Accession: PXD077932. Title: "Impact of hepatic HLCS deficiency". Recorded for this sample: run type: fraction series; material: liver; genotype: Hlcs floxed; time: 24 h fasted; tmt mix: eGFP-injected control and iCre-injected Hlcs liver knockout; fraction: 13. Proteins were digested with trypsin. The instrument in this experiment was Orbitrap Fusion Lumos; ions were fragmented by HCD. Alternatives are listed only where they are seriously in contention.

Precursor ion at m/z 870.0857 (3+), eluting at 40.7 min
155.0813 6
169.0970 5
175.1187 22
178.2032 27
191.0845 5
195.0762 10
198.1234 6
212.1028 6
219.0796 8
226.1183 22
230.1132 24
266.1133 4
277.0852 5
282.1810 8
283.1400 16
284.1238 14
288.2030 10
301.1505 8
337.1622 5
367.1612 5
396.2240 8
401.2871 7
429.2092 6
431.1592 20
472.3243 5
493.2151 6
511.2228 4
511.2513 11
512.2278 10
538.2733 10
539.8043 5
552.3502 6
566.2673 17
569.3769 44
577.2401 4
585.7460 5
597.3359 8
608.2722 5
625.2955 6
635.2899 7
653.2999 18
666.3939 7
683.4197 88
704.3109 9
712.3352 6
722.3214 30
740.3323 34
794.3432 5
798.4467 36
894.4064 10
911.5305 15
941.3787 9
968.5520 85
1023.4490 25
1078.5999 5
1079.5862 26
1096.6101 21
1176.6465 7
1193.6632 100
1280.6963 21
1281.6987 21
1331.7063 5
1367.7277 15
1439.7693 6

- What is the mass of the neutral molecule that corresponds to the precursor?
  2607.235 Da, from (m/z − 1.00728) × 3.

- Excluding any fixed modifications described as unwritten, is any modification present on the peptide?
  Yes, it bears oxidation on M11.

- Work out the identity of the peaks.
  175.12 y1 +R, 288.20 y2 +L, 401.29 y3 +L, 472.32 y4 +A, 569.38 y5 +P, 683.42 y6 +N, 798.45 y7 +D, 911.53 y8 +L, 968.55 y9 +G, 1096.61 y10 +Q, 1193.66 y11 +P, 597.34 y11 2+, 1280.70 y12 +S, 1367.73 y13 +S, 230.11 b2 +TQ, 301.15 b3 +A, 429.21 b4 +Q, 566.27 b5 +H, 653.30 b6 +S, 740.33 b7 +S, 894.41 b9 +PG, 1023.45 b10 +E, 512.23 b10 2+, 585.75 b11 2+ +M(ox), 552.35 y5-NH3, 666.39 y6-NH3, 1078.60 y10-H2O, 1079.59 y10-NH3, 539.80 y10-H2O 2+, 1176.65 y11-NH3, 212.10 b2-H2O, 283.14 b3-H2O, 284.12 b3-NH3, 635.29 b6-H2O, 722.32 b7-H2O, 538.27 a5, 712.34 a7, 155.08 internal PG, 169.10 internal PA, 191.08 internal M(ox)A-CO, 198.12 internal PQ-CO, 219.08 internal M(ox)A, 226.12 internal PQ, 277.09 internal EM(ox), 282.18 internal PAL, 337.16 internal AQH, 396.22 internal PQGL, 431.16 internal PGEM(ox), 511.25 internal PQGLD, 625.30 internal PQGLDN, 1281.70 y12 isotope

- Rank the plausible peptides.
  TQAQHSSPGEM(ox)ASSPQGLDNPALLR [0.99]

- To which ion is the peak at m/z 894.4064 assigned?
  For m/z 894.4064, the assignment is b9: the first 9 residues (TQAQHSSPG), charge 1+.